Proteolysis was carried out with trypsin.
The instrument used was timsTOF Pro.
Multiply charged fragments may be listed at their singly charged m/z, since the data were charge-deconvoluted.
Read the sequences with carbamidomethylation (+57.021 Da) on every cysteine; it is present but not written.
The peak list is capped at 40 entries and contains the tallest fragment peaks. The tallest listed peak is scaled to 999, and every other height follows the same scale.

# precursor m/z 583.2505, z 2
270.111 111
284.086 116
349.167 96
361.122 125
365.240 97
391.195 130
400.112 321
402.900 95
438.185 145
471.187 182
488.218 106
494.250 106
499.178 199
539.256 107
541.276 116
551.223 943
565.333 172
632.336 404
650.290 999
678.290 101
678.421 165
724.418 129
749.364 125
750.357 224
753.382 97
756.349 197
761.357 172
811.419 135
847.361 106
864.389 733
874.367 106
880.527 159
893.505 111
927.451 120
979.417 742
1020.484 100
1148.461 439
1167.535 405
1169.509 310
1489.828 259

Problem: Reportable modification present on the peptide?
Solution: None.

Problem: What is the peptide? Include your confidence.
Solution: WDDVVCESR - firm

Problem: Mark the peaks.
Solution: 391.195 y(3), 488.218 internal VVCE, 551.223 y(4), 650.290 y(5), 749.364 y(6), 847.361 y(7)-NH3, 864.389 y(7), 979.417 y(8)

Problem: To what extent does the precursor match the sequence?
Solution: By calculation the m/z is 583.2508, which means an error of -0.5 ppm.

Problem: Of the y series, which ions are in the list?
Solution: y3, y4, y5, y6, y7 and y8.

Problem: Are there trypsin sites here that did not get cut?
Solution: No, none.